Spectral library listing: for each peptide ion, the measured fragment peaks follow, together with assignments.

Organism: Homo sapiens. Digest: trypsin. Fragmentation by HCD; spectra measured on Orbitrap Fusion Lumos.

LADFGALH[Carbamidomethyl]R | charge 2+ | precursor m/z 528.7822
110.071 10 immonium H
120.082 24 immonium F
129.103 29
136.076 13
147.113 20
157.135 54 a2
158.092 6 y1-NH3
167.093 12
175.120 36 y1
178.249 9
181.097 10
185.130 28 b2
187.144 6
197.129 6
199.108 8
201.123 6
207.112 8
215.139 10
226.155 15
235.108 13
244.167 59
245.096 10
278.152 10
280.167 7
300.158 41 b3
344.165 10
369.199 12 y2
379.213 27 y6++
383.667 7
391.998 6
392.664 6
415.202 8
431.695 23
432.194 61
436.721 18 y7++
442.226 7
455.189 7
463.690 9
464.193 50
465.248 59
472.244 19 y8++
476.769 49
482.289 13 y3
482.732 9
483.231 10
484.224 8
487.235 14
487.733 29
488.227 9
495.742 12
496.244 100
519.244 9
553.325 13 y4
610.346 62 y5
681.382 7
709.371 34
757.417 49 y6
771.410 7
789.888 7
863.392 8
872.443 73 y7
943.472 24 y8
953.534 17
1017.534 14
Estimated probability: 0.90